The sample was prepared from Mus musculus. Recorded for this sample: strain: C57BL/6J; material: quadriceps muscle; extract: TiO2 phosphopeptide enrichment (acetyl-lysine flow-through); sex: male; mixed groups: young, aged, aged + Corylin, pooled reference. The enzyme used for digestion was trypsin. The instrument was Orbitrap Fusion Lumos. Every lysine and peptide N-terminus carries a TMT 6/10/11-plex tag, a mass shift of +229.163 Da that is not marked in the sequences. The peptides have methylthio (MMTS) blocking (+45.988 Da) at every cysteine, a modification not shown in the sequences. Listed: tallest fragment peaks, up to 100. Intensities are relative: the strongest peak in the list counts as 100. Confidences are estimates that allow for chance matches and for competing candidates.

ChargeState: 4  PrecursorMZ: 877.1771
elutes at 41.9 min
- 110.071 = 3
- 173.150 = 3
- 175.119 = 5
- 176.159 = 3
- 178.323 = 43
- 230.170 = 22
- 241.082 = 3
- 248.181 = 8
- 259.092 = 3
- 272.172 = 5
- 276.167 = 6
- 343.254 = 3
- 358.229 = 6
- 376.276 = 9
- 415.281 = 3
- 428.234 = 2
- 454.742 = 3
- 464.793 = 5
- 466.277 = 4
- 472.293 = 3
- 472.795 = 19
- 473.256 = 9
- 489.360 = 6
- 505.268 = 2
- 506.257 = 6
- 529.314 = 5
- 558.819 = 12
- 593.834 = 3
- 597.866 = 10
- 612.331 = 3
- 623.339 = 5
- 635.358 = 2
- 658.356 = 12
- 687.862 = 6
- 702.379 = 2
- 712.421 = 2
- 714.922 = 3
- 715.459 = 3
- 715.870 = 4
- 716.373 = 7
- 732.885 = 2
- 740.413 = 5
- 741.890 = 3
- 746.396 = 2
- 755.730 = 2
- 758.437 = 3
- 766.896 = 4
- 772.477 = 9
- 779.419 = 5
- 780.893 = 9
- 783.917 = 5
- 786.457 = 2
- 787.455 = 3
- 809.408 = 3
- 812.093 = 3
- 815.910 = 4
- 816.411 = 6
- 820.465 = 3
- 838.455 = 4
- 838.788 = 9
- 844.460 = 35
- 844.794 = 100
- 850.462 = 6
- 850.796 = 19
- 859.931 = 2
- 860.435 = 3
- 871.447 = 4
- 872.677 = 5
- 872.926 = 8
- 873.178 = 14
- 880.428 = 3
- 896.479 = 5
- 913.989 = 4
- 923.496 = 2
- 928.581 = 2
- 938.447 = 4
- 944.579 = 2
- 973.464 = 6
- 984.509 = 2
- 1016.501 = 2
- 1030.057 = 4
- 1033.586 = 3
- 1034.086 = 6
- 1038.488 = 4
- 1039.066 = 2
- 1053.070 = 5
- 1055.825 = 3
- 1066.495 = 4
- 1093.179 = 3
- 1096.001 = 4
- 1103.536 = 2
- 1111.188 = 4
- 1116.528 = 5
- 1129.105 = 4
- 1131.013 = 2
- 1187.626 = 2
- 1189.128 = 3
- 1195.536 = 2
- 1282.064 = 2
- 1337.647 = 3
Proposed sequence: IKEDGDEEGEGEEAEDEEQ[+0.9840]RGPELK 98%
Monoisotopic mass: 3504.6836 Da
Precursor mass error: -1.2 ppm
Share of listed intensity explained: 34%
Source protein: Transcription elongation factor SPT6 (Supt6h, Q62383)
Organism: Mus musculus
Fragment matches: 230.170 -> whole tag | 343.254 -> b1 | 358.229 -> y4++ | 376.276 -> y1 | 415.281 -> b3++ | 464.793 -> y6++ | 472.795 -> b4++ | 489.360 -> y2 | 529.314 -> y7++ | 558.819 -> b6++ | 593.834 -> y8++ | 623.339 -> b7++ | 658.356 -> y9++ | 687.862 -> b8++ | 715.459 -> y4 | 715.870 -> y10++ | 716.373 -> b9++ | 772.477 -> y5 | 780.893 -> b10++ | 809.408 -> b11++ | 815.910 -> y12++ | 816.411 -> y12++ 13C | 872.677 -> precursor-H2O++++ | 872.926 -> precursor-NH3++++ | 873.178 -> precursor-NH3++++ 13C | 880.428 -> y13++ | 928.581 -> y6 | 938.447 -> b13++ | 944.579 -> b4 | 973.464 -> y15++ | 1038.488 -> b15++ | 1066.495 -> y17++ | 1096.001 -> b16++ | 1131.013 -> y18++ | 1195.536 -> y19++